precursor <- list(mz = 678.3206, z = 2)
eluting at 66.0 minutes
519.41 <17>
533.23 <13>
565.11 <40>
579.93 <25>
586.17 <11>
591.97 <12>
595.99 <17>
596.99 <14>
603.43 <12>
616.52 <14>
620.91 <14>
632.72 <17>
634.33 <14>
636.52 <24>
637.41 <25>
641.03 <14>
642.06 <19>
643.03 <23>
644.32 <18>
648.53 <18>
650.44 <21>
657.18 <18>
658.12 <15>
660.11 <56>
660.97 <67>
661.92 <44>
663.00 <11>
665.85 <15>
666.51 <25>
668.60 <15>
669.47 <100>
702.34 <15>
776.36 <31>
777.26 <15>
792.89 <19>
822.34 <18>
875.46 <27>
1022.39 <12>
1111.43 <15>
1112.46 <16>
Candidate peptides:
#1 MDSFVQEMLQK 99%
Elemental formula: C58H94N14O19S2
Theoretical neutral mass: 1354.6261 Da
Precursor error: +0.4 ppm
Share of listed intensity explained: 24%
Cleavages seen: 5 of 10
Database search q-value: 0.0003
Measured neutral mass: 1354.627 Da
Order not shown by the fragments: M1-S3, M8-K11
What each peak is: 519.41 = y4; 648.53 = y5; 669.47 = precursor-H2O++; 776.36 = y6; 777.26 = y6 isotope; 875.46 = y7; 1022.39 = y8

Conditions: Digested with trypsin. Fragmentation mode: CID. Fragment masses are of low resolution, good to about 0.5 m/z.